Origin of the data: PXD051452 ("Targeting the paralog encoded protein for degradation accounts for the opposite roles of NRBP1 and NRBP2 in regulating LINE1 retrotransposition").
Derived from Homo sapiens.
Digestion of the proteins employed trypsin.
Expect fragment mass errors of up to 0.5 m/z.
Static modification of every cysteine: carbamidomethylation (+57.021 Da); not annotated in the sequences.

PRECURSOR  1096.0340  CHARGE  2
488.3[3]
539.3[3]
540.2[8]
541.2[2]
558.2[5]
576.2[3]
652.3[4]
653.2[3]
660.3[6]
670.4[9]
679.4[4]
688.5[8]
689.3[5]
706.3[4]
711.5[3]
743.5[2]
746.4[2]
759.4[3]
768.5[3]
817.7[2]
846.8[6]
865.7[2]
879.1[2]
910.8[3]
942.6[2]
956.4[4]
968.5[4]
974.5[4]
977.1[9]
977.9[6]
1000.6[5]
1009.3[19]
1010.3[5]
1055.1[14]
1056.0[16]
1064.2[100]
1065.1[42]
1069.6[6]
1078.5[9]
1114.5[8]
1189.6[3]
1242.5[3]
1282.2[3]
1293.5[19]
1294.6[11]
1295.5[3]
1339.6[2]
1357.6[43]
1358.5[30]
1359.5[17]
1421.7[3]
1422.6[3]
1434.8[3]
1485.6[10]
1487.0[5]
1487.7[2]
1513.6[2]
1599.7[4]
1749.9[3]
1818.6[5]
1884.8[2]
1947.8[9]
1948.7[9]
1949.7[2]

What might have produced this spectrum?
SSPYGTLKPEEM[+15.9949]SGPGLAEPK
Reliability: 99%

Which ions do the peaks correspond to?
539.3,y5-H2O
540.2,y5-NH3
541.2,y5-NH3 M+1
670.4,y13-H2O++
679.4,y13++
688.5,b7-H2O
689.3,b7-H2O M+1
706.3,b7
711.5,y7
743.5,y14++
768.5,y8
879.1,y17++
1009.3,y19++
1114.5,y11-NH3
1189.6,b11
1242.5,y12-H2O
1339.6,y13-H2O
1357.6,y13
1358.5,y13 M+1
1485.6,y14
1818.6,b18
1947.8,b19
1948.7,b19 M+1

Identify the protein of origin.
Protein PRRC2B (PRRC2B, Q5JSZ5), residues 1690 to 1710.